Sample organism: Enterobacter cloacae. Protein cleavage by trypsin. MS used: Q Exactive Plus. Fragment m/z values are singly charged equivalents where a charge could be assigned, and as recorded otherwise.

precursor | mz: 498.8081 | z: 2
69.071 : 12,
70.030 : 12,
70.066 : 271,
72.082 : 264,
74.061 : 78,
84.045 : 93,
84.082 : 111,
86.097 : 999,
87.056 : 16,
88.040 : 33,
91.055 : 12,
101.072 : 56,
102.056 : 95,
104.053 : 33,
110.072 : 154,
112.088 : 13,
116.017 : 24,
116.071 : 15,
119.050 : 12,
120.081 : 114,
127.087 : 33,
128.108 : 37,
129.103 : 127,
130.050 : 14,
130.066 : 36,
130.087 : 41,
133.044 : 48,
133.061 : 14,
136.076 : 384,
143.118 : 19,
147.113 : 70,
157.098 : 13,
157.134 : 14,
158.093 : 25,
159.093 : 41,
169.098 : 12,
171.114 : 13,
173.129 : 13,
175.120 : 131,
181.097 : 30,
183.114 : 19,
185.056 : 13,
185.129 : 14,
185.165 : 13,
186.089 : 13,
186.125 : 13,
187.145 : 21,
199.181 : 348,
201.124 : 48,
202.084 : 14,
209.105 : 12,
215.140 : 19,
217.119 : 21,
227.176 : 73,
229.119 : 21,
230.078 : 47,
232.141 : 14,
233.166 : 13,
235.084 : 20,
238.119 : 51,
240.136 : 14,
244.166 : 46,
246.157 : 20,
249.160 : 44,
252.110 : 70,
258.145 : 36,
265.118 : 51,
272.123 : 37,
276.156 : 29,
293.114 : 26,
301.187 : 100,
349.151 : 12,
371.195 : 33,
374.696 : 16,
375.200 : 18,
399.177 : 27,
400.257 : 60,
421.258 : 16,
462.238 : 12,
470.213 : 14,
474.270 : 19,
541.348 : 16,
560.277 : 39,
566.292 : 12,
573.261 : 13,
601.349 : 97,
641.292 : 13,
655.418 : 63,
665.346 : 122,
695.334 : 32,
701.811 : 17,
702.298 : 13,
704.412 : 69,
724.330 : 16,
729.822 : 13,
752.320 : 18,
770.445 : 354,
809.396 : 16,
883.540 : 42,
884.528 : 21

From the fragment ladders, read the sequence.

The 2+ precursor at m/z 498.8081 corresponds to a neutral mass of 995.602 Da.

y-ion ladder, read starting at the C-terminus, from H2O plus a proton (19.018):
y1 147.113: +128.095 = K
y2 244.166: +97.053 = P
y3 301.187: +57.021 = G
y4 400.257: +99.070 = V
y 655.418: +255.161 = possibly R + V
y 770.445: +115.027 = D
Subtract the last y ion from the whole peptide (MH+): 226.16 = perhaps L/I + L/I

Together the steps give <226.16>D<255.161>VGPK, with each open stretch written as its mass.

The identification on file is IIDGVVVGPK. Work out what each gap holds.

II accounts for the 226.16 gap (calc. 226.168).
GVV accounts for the 255.161 gap (calc. 255.158).
The whole peptide comes to 995.602 Da, against 995.602 measured.

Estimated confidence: 99%
Interpreted peaks:
m/z 147.11: y1 +K
m/z 244.17: y2 +P
m/z 301.19: y3 +G
m/z 400.26: y4 +V
m/z 655.42: y7 +GVV
m/z 770.45: y8 +D
m/z 227.18: b2 +II
m/z 129.10: y1-H2O
m/z 130.09: y1-NH3
m/z 199.18: a2
m/z 157.10: int(GV)
m/z 201.12: int(ID-CO)
m/z 229.12: int(ID)
m/z 272.12: int(DGV)
m/z 371.20: int(DGVV)
m/z 70.07: P immonium
m/z 72.08: V immonium
m/z 84.08: K-NH3 immonium
m/z 86.10: L/I immonium
m/z 88.04: D immonium